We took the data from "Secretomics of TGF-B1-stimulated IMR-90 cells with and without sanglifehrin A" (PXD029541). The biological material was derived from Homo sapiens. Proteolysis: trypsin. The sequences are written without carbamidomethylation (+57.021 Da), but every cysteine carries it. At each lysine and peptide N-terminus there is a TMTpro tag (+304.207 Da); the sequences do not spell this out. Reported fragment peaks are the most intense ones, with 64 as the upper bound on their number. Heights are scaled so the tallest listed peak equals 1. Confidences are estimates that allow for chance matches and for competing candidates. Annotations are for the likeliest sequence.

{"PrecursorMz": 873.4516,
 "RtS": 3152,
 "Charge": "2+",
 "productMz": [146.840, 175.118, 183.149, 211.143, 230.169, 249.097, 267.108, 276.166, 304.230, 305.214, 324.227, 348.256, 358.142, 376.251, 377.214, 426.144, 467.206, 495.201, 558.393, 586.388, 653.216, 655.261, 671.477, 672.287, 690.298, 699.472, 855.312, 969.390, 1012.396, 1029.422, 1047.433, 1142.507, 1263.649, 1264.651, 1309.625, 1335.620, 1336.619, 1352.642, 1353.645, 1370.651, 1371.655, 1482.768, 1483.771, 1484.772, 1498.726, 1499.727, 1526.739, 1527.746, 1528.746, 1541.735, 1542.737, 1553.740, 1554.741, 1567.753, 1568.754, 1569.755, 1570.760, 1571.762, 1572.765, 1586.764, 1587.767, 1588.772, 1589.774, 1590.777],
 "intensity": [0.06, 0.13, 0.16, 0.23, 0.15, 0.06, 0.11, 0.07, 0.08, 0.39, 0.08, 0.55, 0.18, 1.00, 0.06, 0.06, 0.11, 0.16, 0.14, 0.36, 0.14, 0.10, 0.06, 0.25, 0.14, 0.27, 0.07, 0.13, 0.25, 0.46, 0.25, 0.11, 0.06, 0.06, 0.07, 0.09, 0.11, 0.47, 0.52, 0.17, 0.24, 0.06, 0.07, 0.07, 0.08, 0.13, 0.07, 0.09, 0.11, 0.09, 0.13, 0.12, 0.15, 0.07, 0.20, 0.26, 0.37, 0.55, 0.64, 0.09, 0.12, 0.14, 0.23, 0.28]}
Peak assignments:
mz,ion
175.118,y1
276.166,y2
377.214,y3
1047.433,y8
1370.651,y11
376.251,b1
586.388,b3
699.472,b4
1029.422,y8-H2O
1142.507,y9-H2O
1352.642,y11-H2O
348.256,a1
558.393,a3
671.477,a4
183.149,int PL-CO
211.143,int PL
249.097,int EH-H2O
267.108,int EH
324.227,int PLI
305.214,cleaved tag
1353.645,y11-H2O isotope
1371.655,y11 isotope
Interpretation: APLIPM(ox)EHCTTR (favoured, 80%); or APLIPMEH(ox)CTTR (outside chance, 20%)
Species: Homo sapiens
Observed mass: 1744.889 Da